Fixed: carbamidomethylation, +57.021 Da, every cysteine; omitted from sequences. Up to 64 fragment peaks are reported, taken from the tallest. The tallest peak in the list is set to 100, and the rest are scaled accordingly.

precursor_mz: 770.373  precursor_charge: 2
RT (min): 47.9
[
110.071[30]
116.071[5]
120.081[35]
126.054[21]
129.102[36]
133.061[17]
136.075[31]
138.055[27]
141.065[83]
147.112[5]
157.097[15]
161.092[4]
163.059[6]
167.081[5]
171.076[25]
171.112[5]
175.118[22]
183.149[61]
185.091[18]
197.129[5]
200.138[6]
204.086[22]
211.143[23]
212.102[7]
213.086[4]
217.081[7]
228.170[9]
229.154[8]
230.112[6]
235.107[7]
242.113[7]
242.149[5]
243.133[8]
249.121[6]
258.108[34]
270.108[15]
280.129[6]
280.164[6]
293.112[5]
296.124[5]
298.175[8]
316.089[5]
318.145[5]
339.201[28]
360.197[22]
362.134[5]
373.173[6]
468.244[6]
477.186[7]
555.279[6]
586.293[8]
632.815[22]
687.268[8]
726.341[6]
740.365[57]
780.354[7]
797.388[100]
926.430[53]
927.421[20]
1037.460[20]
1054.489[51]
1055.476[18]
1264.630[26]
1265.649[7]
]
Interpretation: STSPIQEGPGPEGQR - 99%
PTMs: none; Chemical formula: C63H102N20O25; Bonds covered: 9 of 14; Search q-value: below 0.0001; Source protein: Coronin-7 isoform X1 (coro7, A0AC58IY37); Protein positions: 666-680; Protein's organism: Danio rerio; Residues whose order the peaks leave open: S1-S3, P9-G10, P11-E12, G13-Q14
Fragment matches: internal-SP-CO 157.097, a2 161.092, internal-SP-H2O 167.081, b2-H2O 171.076, y1 175.118, internal-PI-CO 183.149, internal-SP 185.091, internal-PI 211.143, internal-GPG 212.102, internal-IQ 242.149, b3-H2O 258.108, internal-SPI-H2O 280.164, internal-SPI 298.175, internal-PIQ 339.201, y3 360.197, b4 373.173, b5-H2O 468.244, y5 586.293, y12(2+) 632.815, y7 740.365, y8-NH3 780.354, y8 797.388, y9 926.430, y10-NH3 1037.460, y10 1054.489, y12 1264.630

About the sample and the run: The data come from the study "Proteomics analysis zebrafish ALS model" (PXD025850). The sample was prepared from Danio rerio. Enzyme used for proteolysis: trypsin. Data acquired on Q Exactive.